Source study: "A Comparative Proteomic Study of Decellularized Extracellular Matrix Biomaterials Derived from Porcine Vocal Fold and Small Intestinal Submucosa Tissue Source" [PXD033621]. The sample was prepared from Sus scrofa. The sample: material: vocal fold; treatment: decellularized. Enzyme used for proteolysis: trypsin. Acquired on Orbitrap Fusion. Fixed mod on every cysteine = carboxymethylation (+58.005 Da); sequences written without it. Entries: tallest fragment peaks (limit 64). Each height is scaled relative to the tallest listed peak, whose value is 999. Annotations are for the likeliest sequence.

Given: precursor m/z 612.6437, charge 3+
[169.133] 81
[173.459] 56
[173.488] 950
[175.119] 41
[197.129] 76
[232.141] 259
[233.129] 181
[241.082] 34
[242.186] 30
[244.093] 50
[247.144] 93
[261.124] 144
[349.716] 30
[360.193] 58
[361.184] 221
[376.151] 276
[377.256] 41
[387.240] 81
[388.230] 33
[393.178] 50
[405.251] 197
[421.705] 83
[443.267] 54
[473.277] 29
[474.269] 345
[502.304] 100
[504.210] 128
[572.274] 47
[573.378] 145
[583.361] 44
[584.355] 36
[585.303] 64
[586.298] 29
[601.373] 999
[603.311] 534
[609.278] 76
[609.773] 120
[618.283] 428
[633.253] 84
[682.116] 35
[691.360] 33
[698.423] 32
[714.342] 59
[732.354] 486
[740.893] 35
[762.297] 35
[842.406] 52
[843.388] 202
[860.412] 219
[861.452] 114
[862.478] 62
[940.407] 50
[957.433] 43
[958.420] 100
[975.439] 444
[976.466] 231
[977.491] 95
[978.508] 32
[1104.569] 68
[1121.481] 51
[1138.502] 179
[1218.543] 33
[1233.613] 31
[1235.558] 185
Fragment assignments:
175.119 y1
232.141 y2
361.184 y3
474.269 y4
603.311 y5
732.354 y6
860.412 y7
975.439 y8
1138.502 y9
1235.558 y10
618.283 y10^2
242.186 b2
405.251 b3
502.304 b4
601.373 b5
698.423 b6
349.716 b6^2
1104.569 b9
1233.613 b10
585.303 y5-H2O
714.342 y6-H2O
842.406 y7-H2O
843.388 y7-NH3
421.705 y7-H2O^2
957.433 y8-H2O
958.420 y8-NH3
1121.481 y9-NH3
609.278 y10-H2O^2
609.773 y10-NH3^2
387.240 b3-H2O
583.361 b5-H2O
377.256 a3
573.378 a5
169.133 internal-PV-CO
197.129 internal-PV
233.129 internal-YP-CO
244.093 internal-DQ
261.124 internal-YP
360.193 internal-YPV
376.151 internal-PYD
473.277 internal-IYPV
504.210 internal-PYDQ
572.274 internal-PVPYD
633.253 internal-PYDQE
762.297 internal-PYDQEE
Interpretation: KIYPVPYDQEELEGR
Confidence: confident
Lower-ranked matches: none
Modifications: none | Theoretical neutral mass: 1834.9101 Da | Precursor mass error: -0.5 ppm | Cleavages seen: 13 of 14 | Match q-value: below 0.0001 | Precursor neutral mass: 1834.909 Da | Residues the ladder does not order: K1-I2